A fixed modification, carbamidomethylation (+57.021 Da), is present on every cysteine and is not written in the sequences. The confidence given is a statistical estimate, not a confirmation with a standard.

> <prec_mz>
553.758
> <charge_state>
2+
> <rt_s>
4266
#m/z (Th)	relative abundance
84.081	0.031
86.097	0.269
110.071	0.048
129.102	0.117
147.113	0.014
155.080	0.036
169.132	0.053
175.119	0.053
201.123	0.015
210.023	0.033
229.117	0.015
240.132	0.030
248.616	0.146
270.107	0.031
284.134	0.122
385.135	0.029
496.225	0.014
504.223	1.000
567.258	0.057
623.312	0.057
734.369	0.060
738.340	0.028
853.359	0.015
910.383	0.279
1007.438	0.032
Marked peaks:
y1 +R	175.119
y5	623.312
y6 +D	738.340
y7 +D	853.359
y8 +G	910.383
y9 +P	1007.438
y9(2+)	504.223
a2	169.132
int PG	155.080
int PGD	270.107
int PGDD	385.135
Suggested sequence: VPGDDAEFTR (confidence 99%)
Calculated mass: 1105.5040 Da
Explained intensity: 62%
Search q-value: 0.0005
Protein match: N-succinyl-L,L-diaminopimelate aminotransferase alternative (dapC, Q88MI3)
Protein positions: 334-343
Species: Pseudomonas putida
Observed mass: 1105.501 Da
Order taken from the database: A6-T9

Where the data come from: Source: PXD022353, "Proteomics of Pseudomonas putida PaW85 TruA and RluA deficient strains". Organism(s): Pseudomonas putida KT2440. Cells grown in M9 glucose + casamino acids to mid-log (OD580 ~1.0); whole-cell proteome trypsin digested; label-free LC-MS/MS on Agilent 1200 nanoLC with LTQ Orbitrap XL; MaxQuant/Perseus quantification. Conditions of this sample: strain: PaW85 (KT2440 isogenic); material: whole cells; genotype: rluA deletion; medium: M9 glucose + casamino acids; time: mid-log phase. Cleavage enzyme: trypsin. Analysis was carried out on LTQ Orbitrap XL.